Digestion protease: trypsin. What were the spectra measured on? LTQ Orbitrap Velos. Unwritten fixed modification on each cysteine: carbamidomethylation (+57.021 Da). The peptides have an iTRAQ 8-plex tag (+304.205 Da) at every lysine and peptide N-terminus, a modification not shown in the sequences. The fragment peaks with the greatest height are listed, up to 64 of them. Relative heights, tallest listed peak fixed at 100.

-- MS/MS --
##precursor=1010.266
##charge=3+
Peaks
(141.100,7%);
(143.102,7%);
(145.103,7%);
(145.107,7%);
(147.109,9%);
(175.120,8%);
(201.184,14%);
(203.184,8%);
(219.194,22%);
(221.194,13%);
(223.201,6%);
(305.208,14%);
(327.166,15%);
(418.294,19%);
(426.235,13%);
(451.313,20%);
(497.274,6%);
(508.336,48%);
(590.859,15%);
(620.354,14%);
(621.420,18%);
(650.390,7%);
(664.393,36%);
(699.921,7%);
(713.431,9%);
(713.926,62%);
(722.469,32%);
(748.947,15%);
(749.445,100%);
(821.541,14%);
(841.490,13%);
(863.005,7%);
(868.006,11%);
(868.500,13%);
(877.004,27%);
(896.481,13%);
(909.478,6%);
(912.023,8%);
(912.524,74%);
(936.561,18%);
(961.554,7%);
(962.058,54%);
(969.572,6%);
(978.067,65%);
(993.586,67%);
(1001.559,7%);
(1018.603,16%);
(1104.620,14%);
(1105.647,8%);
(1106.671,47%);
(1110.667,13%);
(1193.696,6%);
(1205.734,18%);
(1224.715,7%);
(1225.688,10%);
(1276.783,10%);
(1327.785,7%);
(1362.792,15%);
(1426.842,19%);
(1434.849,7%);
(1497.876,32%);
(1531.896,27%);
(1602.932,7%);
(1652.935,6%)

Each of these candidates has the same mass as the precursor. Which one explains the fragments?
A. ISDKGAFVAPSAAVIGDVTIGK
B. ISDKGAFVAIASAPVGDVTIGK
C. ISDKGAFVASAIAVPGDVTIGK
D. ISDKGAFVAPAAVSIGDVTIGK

A, that is, ISDKGAFVAPSAAVIGDVTIGK. Matched fragment ions of the b and y series: 28 for A, 20 for B, 20 for C and 24 for D.

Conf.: 99%
Interpreted peaks:
APSA internal: 327.17
b1: 418.29
PSAAV internal: 426.24
y1: 451.31
y2: 508.34
b6^2: 590.86
b3: 620.35
y3: 621.42
b7^2: 664.39
b8^2: 713.93
y4: 722.47
b9^2: 749.45
y5: 821.54
b11^2: 841.49
b12-18^2: 868.01
b12-17^2: 868.50
b12^2: 877.00
b13^2: 912.52
y6: 936.56
b14^2: 962.06
y7: 993.59
b15^2: 1018.60
b17^2: 1104.62
y8: 1106.67
y9: 1205.73
y10: 1276.78
b7: 1327.79
b8: 1426.84
y12: 1434.85
b9: 1497.88
y13: 1531.90
y14: 1602.93